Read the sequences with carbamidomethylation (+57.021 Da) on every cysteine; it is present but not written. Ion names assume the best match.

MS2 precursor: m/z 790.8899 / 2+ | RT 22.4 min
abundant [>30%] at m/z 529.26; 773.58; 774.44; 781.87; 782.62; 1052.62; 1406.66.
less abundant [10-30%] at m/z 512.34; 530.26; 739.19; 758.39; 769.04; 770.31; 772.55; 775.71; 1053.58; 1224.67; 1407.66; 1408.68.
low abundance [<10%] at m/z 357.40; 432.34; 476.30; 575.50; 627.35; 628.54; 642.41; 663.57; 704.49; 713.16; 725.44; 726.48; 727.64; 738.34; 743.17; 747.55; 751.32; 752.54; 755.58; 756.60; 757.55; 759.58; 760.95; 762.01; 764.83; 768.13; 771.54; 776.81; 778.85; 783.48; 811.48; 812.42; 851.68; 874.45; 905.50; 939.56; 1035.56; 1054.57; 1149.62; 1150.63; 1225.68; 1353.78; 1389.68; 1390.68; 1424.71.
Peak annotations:
811.48  y7+
939.56  y8+
1052.62  y9+
1224.67  y11+
1353.78  y12+
1424.71  y13+
529.26  b5+
642.41  b6+
1406.66  b13+
1035.56  y9-NH3+
1149.62  y10-H2O+
1150.63  y10-NH3+
512.34  b5-NH3+
1389.68  b13-NH3+
781.87  prec-H2O++
530.26  b5+ isotope
812.42  y7+ isotope
1053.58  y9+ isotope
1225.68  y11+ isotope
Interpretation: RAEGDIKPYSSSDR
Posterior probability: 99%
Mods: none
Chemical formula: C65H105N21O25
Calculated mass: 1579.7590 Da
Matched intensity: 40%
Source protein: Alpha-tubulin N-acetyltransferase 1 (Atat1, Q8K341)
Protein positions: 227-240
Observed mass: 1579.765 Da
Stretches of unproven order: G4-D5, P8-D13

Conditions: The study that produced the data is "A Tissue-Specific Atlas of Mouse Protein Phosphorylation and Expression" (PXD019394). The sample was taken from Mus musculus. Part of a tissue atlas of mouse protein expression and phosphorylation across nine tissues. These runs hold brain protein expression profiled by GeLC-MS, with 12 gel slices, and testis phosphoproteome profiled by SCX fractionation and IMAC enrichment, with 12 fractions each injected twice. Experimental condition: run type: fraction series; material: brain; extract: whole proteome, in-gel tryptic digest; fraction: 9. Digestion was done with trypsin. Recorded with CID fragmentation (instrument: LTQ Orbitrap). MS2 resolution: low (0.5 m/z tolerance).